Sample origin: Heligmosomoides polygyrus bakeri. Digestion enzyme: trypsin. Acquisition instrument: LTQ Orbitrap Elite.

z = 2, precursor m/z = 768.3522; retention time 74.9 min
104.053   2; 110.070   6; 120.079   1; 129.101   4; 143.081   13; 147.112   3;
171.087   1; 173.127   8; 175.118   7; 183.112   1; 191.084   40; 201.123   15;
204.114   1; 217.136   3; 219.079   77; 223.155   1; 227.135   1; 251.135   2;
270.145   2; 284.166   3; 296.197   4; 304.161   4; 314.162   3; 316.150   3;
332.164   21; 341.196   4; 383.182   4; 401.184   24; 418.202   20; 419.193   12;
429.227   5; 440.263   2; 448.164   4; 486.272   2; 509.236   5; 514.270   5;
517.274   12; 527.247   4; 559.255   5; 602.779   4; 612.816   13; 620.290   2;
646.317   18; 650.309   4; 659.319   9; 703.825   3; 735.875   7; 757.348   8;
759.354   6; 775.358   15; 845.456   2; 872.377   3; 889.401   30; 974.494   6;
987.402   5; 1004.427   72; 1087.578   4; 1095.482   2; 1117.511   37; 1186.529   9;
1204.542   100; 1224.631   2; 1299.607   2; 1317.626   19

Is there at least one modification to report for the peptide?
No, nothing to report.

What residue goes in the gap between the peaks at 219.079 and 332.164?
A gap of 113.085 fits leucine or isoleucine (L/I), residue mass 113.084.

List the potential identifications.
SMISLDNEEVNER
Assignment confidence: 99%

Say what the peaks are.
1204.542  y10
219.079  b2
1004.427  y8
191.084  a2
1117.511  y9
889.401  y7
401.184  b4-18
332.164  b3
418.202  y3
1317.626  y11
646.317  y5
775.358  y6
201.123  int. IS
419.193  b4
517.274  y4
659.319  y11(2+)
1186.529  y10-18
173.127  int. IS-28
757.348  y6-18
175.118  y1
759.354  p-18(2+)
514.270  b5-18
559.255  y9(2+)
987.402  y8-17
650.309  y11-18(2+)
304.161  y2
602.779  y10(2+)
316.150  int. SLD
872.377  b8-18
1299.607  y11-18
104.053  imm M
183.112  int. IS-18

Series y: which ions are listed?
y1, y2, y3, y4, y5, y6, y7, y8, y9, y10 and y11.